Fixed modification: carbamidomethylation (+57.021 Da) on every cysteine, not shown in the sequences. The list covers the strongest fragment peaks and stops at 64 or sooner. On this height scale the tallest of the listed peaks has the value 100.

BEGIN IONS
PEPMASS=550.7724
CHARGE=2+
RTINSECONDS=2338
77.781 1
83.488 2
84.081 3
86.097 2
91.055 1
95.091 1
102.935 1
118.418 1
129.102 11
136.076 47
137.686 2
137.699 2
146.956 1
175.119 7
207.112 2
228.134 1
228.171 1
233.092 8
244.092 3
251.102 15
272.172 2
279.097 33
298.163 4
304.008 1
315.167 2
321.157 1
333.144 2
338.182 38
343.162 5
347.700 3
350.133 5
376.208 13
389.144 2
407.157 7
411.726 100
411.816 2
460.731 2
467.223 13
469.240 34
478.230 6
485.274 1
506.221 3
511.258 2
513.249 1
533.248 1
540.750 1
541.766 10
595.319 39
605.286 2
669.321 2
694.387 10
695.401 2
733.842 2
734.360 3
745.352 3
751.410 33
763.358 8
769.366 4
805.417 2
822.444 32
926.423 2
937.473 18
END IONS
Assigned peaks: y1 175.119; y2 338.182; y3 467.223; y4 595.319; y4(2+) 298.163; y5 694.387; y5(2+) 347.700; y6 751.410; y6(2+) 376.208; y7 822.444; y7(2+) 411.726; y8 937.473; y8(2+) 469.240; b2 279.097; b3 350.133; b4 407.157; b5 506.221; b7 763.358; b8 926.423; y2-NH3 321.157; y7-NH3 805.417; y8-NH3(2+) 460.731; b4-H2O 389.144; b7-H2O 745.352; a2 251.102; a5 478.230; precursor-H2O(2+) 541.766; int(AGV) 228.134; int(VK) 228.171; int(DAG) 244.092; int(DAGV) 343.162; K-NH3 immonium 84.081; Y immonium 136.076
Putative peptide: YDAGVKEYR
Chance of being right: 0.99
Calculated mass: 1099.5298 Da | Explained intensity: 88% | Cleavages seen: 8 of 8 | Neutral mass: 1099.530 Da

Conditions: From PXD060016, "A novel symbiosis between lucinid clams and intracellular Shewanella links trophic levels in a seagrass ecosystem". Gill proteins extracted in SDT buffer and digested with trypsin by FASP; 800 ng of peptides separated on a 75 cm C18 column with a 140 min gradient; Q Exactive HF data-dependent top-15 HCD acquisition. Sample conditions: organism: Loripes orbiculatus with symbionts (Candidatus Thiodiazotropha taylori, Shewanella sp.); material: gill tissue; setting: intertidal seagrass sediment. The sample was digested using trypsin. Instrument = Q Exactive HF; fragmentation = HCD.